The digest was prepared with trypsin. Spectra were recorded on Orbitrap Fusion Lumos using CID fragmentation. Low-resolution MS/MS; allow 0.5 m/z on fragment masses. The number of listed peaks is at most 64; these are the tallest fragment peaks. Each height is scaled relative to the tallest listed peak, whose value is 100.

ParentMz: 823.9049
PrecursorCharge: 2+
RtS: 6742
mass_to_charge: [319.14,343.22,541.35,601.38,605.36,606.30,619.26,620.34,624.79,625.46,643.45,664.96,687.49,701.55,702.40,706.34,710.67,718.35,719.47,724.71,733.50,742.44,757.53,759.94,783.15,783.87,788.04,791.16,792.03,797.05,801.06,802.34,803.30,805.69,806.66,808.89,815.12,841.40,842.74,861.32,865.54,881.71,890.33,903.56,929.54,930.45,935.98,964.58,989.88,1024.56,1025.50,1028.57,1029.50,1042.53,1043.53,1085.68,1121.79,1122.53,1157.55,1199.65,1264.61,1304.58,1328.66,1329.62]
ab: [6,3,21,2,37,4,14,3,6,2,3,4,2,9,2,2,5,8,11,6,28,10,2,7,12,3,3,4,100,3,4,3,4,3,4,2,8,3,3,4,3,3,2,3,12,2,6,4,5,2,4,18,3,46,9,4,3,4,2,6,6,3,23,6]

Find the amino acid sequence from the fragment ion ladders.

The precursor has m/z 823.9049 and charge 2+, which gives a neutral mass of 1645.795 Da.

Beginning at water plus a proton (19.018), read the y ions from the C-terminus:
y2 319.14: +300.12 = maybe H + Y, or N + W; order not shown
y? 619.26: +300.12 = maybe H + Y, or N + W; order not shown
y? 718.35: +99.09 = V
y? 1042.53: +324.18 = residues left unassigned
y? 1157.55: +115.02 = D
y? 1304.58: +147.03 = maybe F, or M(+15.99)
Last y -> MH+ (whole peptide): 342.22 = L/I with the terminal +229.16

b series, read from the N-terminus, beginning at a proton (1.007):
b1 343.22: +342.21 = L/I with the terminal +229.16
b3 605.36: +262.14 = maybe D + F, or D + M(+15.99), or M + M, or V + Y; order not shown
b4 702.40: +97.04 = P
b6 929.54: +227.14 = maybe A + R, or L/I + N, or Q + V; order not shown
b7 1028.57: +99.03 = V
b8 1085.68: +57.11 = G
b9 1199.65: +113.97 = N
b10 1328.66: +129.01 = E
Delta mass, final b ion to full peptide (MH+ minus water): 300.13 = maybe H + Y, or N + W; order not shown

Reading, N- to C-terminus: [TMT6plex]-L(147.03 Da)DP(227.14 Da)VGNE(300.12 Da) (unresolved stretches are given as masses). Leu and Ile weigh the same, so both are written L.

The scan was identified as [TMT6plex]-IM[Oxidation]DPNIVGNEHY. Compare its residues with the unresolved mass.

147.03 Da is M[Oxidation], whose residues add up to 147.035.
227.14 Da is NI, whose residues add up to 227.127.
300.12 Da is HY, whose residues add up to 300.122.
Calculated mass 1645.797 Da; observed 1645.795 Da.

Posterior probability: 99%
Annotation:
319.14: y2
343.22: b1
605.36: b3
606.30: b3 13C
619.26: y5
620.34: y5 13C
702.40: b4
718.35: y6
733.50: b11++
815.12: parent-H2O++
929.54: b6
930.45: b6 13C
1024.56: y9-H2O
1025.50: y9-NH3
1028.57: b7
1029.50: b7 13C
1042.53: y9
1043.53: y9 13C
1085.68: b8
1157.55: y10
1199.65: b9
1304.58: y11
1328.66: b10
1329.62: b10 13C